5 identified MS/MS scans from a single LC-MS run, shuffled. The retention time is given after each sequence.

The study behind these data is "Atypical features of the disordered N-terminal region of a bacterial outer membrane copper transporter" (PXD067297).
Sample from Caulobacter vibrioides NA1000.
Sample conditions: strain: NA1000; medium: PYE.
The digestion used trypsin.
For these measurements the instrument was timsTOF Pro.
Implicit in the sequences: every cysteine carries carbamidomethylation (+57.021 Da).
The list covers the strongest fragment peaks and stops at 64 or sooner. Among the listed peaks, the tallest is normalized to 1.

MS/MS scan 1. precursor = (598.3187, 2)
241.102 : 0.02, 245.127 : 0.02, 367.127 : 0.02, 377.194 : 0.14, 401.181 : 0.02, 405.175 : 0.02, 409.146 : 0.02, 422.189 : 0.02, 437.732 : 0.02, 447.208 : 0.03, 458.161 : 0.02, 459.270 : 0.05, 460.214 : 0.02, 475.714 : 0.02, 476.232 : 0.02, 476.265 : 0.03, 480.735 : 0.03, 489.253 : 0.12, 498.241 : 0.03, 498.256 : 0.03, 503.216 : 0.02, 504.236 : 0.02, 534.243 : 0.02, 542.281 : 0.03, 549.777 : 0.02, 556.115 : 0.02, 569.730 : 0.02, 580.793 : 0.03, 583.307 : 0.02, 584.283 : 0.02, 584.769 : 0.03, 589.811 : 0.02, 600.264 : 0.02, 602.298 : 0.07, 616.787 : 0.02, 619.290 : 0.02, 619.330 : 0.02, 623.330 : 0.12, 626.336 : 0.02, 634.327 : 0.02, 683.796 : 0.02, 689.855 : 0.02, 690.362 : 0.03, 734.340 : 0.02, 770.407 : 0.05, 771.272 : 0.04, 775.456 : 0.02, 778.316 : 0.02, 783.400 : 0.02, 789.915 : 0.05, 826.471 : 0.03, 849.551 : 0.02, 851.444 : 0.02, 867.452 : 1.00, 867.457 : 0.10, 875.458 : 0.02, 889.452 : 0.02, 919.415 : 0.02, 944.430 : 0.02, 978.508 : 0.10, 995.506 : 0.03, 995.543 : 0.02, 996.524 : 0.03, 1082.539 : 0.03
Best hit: LSQPFFVAMR
ID confidence: 0.99
Matched peaks: 377.194 (y3), 476.265 (y4), 498.256 (y8(2+)), 589.811 (p-NH3(2+)), 623.330 (y5), 770.407 (y6), 867.457 (y7), 995.506 (y8), 1082.539 (y9)
Retention time: 44.2 min

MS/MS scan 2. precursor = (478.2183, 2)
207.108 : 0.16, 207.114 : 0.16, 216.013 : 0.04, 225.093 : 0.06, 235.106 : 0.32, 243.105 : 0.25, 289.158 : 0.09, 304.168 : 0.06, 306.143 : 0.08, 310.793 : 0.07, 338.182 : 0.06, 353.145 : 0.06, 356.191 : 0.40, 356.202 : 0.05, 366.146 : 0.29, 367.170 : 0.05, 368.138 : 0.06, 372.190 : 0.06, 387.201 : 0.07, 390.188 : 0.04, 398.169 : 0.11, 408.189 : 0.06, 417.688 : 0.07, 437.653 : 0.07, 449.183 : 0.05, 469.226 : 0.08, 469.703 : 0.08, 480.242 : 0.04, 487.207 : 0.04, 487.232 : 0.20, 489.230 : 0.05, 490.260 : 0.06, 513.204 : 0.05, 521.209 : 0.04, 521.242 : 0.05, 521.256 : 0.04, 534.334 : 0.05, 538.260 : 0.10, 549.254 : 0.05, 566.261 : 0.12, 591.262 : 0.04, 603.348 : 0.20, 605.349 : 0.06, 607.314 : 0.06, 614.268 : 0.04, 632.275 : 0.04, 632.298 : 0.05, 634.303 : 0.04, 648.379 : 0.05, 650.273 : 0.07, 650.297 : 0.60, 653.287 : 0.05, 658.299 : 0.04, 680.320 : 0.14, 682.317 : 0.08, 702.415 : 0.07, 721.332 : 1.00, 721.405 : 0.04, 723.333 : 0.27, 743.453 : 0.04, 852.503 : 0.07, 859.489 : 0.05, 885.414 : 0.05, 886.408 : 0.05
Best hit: AYAYMLSH
ID confidence: 0.99
Matched peaks: 207.114 (a2), 235.106 (b2), 243.105 (y2), 306.143 (b3), 338.182 (y3-H2O), 356.191 (y3), 366.146 (internal AYM), 398.169 (internal YAY), 469.226 (y4-H2O), 469.703 (p-NH3(2+)), 487.232 (y4), 632.275 (y5-H2O), 650.297 (y5), 721.332 (y6)
Retention time: 26.7 min

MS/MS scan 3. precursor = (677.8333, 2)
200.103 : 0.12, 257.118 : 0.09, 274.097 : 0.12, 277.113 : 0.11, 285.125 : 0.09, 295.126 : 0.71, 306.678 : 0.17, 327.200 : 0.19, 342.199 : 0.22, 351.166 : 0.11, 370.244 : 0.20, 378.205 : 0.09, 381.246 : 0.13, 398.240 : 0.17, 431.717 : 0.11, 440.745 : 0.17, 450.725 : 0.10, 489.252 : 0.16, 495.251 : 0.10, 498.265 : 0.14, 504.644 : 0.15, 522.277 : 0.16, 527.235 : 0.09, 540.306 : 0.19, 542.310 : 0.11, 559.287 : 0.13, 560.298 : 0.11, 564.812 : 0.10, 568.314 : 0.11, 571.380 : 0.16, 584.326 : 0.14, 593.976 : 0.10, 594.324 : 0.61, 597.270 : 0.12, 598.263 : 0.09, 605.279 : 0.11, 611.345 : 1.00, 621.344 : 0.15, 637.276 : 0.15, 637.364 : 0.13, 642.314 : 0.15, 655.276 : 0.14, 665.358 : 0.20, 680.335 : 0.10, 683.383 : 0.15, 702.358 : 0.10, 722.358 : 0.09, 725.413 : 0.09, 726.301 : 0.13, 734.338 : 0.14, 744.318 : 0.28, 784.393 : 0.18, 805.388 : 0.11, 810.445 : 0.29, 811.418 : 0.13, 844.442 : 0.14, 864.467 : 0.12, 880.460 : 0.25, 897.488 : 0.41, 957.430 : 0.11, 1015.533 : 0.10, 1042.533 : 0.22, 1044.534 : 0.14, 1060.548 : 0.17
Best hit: AALAANVAQSYFE
ID confidence: 0.99
Matched peaks: 200.103 (internal AQ), 277.113 (y2-H2O), 295.126 (y2), 327.200 (b4), 370.244 (a5), 398.240 (b5), 495.251 (b6-NH3), 594.324 (b7-NH3), 611.345 (b7), 655.276 (y5-H2O), 665.358 (b8-NH3), 726.301 (y6-H2O), 744.318 (y6), 810.445 (b9), 880.460 (b10-NH3), 897.488 (b10), 957.430 (y8), 1042.533 (b11-H2O), 1060.548 (b11)
Retention time: 41.6 min

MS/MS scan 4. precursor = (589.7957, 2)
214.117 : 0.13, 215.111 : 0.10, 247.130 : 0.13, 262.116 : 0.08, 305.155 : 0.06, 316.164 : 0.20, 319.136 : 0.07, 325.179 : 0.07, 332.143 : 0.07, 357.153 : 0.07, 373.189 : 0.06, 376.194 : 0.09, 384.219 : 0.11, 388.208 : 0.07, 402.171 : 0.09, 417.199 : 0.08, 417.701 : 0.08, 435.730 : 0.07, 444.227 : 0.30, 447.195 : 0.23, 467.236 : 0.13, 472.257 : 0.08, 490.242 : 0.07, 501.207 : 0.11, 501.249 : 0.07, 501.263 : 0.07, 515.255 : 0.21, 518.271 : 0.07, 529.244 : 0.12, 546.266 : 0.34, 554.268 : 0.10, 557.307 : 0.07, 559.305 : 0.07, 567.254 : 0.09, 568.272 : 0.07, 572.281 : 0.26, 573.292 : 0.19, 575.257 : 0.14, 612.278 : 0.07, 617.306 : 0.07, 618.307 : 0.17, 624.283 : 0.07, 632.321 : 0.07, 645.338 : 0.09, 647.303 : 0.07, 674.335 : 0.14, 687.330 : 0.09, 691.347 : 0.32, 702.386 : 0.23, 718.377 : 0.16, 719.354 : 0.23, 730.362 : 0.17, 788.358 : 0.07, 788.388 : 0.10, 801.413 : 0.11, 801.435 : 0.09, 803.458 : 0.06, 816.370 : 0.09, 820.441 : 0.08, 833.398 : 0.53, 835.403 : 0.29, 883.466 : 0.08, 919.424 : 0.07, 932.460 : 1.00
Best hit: MALAGAGFNVVE
ID confidence: 0.99
Matched peaks: 247.130 (y2), 316.164 (b3), 319.136 (internal GFN), 444.227 (b5), 515.255 (b6), 554.268 (b7-H2O), 572.281 (b7), 647.303 (y6-NH3), 719.354 (b8), 816.370 (b9-NH3), 833.398 (b9), 932.460 (b10)
Retention time: 45.2 min

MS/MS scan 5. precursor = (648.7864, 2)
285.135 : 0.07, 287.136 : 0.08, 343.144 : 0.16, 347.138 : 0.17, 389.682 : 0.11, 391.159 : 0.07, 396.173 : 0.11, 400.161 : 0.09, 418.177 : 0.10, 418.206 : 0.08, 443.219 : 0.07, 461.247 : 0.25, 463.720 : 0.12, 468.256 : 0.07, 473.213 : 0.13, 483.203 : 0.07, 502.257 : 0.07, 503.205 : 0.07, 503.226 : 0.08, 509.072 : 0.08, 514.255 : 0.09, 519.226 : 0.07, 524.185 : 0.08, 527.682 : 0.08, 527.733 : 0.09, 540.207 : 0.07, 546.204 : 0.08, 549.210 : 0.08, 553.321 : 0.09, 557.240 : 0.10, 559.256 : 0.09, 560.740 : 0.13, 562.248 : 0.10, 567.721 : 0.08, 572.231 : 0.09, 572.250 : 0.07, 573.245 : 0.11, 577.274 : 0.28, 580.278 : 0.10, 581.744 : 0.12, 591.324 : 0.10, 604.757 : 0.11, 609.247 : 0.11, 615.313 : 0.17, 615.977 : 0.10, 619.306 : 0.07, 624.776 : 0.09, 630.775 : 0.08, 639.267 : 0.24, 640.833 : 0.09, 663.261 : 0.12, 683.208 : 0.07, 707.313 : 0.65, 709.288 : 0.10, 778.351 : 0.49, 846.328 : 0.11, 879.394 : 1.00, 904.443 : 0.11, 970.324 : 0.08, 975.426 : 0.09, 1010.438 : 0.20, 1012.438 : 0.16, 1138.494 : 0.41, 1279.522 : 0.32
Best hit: ASQMTAMDNATR
ID confidence: 0.99
Matched peaks: 287.136 (b3), 347.138 (internal SQM), 389.682 (y7(2+)), 400.161 (b4-H2O), 418.177 (b4), 461.247 (y4), 519.226 (b5), 559.256 (y5-NH3), 560.740 (y10-H2O(2+)), 572.250 (b6-H2O), 604.757 (y11-NH3(2+)), 707.313 (y6), 778.351 (y7), 879.394 (y8), 1010.438 (y9), 1138.494 (y10)
Retention time: 19.0 min